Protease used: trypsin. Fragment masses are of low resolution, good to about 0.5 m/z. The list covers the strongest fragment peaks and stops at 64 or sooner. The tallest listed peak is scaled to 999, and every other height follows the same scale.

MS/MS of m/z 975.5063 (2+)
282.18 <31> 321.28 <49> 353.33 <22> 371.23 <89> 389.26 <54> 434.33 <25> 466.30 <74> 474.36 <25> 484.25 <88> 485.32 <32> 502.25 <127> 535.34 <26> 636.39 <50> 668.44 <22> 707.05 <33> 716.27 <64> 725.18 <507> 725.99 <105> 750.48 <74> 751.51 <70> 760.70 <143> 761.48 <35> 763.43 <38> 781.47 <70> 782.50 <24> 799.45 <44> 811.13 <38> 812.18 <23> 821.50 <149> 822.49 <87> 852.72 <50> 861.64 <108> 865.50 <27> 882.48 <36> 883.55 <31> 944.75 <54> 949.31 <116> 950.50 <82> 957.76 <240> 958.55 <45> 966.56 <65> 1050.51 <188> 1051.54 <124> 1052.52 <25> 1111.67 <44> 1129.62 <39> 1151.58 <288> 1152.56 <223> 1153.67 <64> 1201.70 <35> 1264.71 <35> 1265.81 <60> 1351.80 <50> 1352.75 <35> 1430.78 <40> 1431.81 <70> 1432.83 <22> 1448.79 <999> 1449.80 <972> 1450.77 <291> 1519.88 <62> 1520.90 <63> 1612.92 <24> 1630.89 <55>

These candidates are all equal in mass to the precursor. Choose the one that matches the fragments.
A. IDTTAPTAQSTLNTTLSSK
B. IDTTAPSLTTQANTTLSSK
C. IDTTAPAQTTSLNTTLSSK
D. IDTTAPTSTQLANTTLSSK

Option B: IDTTAPSLTTQANTTLSSK. Ion matches (b and y): 14 for A, 20 for B, 16 for C and 15 for D.

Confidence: very high, 99%
Peak assignments: y14 at 1448.79 | y14 isotope at 1449.80 | y14++ at 725.18 | y11 at 1151.58 | y11 isotope at 1152.56 | y10 at 1050.51 | y8 at 821.50 | y15++ at 760.70 | b5 at 502.25 | y10 isotope at 1051.54 | y9 at 949.31 | y17++ at 861.64 | b5-H2O at 484.25 | y8 isotope at 822.49 | y9 isotope at 950.50 | y7 at 750.48 | b8-H2O at 781.47 | y14-NH3 at 1431.81 | precursor-H2O++ at 966.56 | y15 isotope at 1520.90 | y15 at 1519.88 | y6 at 636.39 | y13 at 1351.80 | y3 at 321.28 | b11-H2O at 1111.67 | b8 at 799.45 | y14-H2O at 1430.78 | b11 at 1129.62 | y16++ at 811.13 | b9-H2O at 882.48 | y12 at 1264.71 | y13 isotope at 1352.75 | b5-H2O isotope at 485.32 | y5 at 535.34 | a5 at 474.36 | y4 at 434.33 | b8-H2O isotope at 782.50 | b16-NH3 at 1612.92 | y14-NH3 isotope at 1432.83 | b7-H2O at 668.44